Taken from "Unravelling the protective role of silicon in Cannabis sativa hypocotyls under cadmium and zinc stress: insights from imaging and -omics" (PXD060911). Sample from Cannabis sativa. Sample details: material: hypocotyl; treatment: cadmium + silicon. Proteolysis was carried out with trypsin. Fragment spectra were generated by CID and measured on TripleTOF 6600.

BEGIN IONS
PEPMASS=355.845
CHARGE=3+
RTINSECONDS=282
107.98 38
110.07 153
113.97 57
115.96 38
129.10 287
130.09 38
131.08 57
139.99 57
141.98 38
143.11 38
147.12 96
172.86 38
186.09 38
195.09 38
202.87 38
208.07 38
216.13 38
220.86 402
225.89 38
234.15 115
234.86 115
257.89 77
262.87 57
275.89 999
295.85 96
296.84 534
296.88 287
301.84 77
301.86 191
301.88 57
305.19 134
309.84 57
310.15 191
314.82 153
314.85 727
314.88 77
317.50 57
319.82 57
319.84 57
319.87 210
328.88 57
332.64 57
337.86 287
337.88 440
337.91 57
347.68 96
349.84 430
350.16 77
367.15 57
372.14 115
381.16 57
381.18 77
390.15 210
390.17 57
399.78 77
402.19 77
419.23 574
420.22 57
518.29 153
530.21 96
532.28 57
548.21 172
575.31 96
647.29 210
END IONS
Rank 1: DHHTGVNASK (confidence 99%)
Chemical formula: C43H68N16O16; Share of listed intensity explained: 32%
Fragment assignments:
147.12	y1
234.15	y2
419.23	y4
518.29	y5
575.31	y6
317.50	y9+++
390.15	b3
548.21	b5
647.29	b6
381.18	b7++
129.10	y1-H2O
216.13	y2-H2O
402.19	y4-NH3
372.14	b3-H2O
530.21	b5-H2O
349.84	precursor-H2O+++
350.16	precursor-NH3+++
110.07	immonium H